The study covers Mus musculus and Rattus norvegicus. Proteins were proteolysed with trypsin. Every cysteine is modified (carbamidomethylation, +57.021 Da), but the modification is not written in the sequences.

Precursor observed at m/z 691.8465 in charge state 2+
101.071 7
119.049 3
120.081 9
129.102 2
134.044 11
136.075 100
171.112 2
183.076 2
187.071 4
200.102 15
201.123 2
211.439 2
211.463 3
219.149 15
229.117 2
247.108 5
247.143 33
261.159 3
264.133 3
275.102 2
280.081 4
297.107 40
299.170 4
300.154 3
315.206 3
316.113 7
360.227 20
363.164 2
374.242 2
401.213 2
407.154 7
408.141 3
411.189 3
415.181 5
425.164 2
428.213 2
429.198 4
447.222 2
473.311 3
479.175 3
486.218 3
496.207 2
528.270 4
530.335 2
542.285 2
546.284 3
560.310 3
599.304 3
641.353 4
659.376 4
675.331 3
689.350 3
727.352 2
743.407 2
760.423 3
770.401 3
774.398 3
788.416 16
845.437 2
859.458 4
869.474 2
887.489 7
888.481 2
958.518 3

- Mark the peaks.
  101.071 -> imm. Q, 120.081 -> imm. F, 134.044 -> y1, 136.075 -> imm. Y, 171.112 -> LG internal, 187.071 -> GE internal, 200.102 -> AQ internal, 201.123 -> EV-CO internal, 219.149 -> a2, 229.117 -> EV internal, 247.143 -> b2, 261.159 -> FL internal, 297.107 -> y2, 299.170 -> VAQ internal, 300.154 -> LGE internal, 316.113 -> GEE internal, 360.227 -> b3, 363.164 -> AQY internal, 374.242 -> FLL internal, 407.154 -> y3-H2O, 408.141 -> y3-NH3, 415.181 -> GEEV internal, 425.164 -> y3, 428.213 -> EVAQ internal, 429.198 -> LGEE internal, 473.311 -> b4, 479.175 -> y4-NH3, 496.207 -> y4, 530.335 -> b5, 659.376 -> b6, 760.423 -> a7, 770.401 -> b7-H2O, 788.416 -> b7, 869.474 -> b8-H2O, 887.489 -> b8, 888.481 -> b8 iso1, 958.518 -> b9

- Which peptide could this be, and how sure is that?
  VFLLGEEVAQYD - 0.99